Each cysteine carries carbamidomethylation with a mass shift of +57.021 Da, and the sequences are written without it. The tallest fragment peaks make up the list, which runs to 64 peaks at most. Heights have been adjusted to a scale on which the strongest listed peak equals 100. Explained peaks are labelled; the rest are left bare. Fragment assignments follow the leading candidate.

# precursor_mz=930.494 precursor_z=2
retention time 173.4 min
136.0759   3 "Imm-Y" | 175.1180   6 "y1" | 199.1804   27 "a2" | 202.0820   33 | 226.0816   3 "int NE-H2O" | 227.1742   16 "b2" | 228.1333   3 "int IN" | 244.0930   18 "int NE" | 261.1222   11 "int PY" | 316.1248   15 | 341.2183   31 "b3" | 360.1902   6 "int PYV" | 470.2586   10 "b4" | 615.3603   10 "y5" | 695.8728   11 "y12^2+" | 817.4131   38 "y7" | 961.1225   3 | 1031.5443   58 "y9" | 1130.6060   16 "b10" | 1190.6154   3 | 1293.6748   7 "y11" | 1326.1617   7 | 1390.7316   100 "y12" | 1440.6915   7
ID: LINEPYVTISDNLNVR
Confidence: 99%
PTMs: none | Monoisotopic mass: 1858.9789 Da | Bond coverage: 9 of 15 | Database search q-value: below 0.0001 | Protein match: SH3b domain-containing protein (PP_1245, Q88NG4) | Position in protein: 153-168 | Taxon: Pseudomonas putida | Precursor neutral mass: 1858.973 Da

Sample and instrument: Derived from Pseudomonas putida KT2440. Experimental condition: strain: PaW85 (KT2440 isogenic); material: whole cells; genotype: truA deletion; medium: M9 glucose + casamino acids; time: mid-log phase. Proteins were digested with trypsin. Acquired on LTQ Orbitrap XL.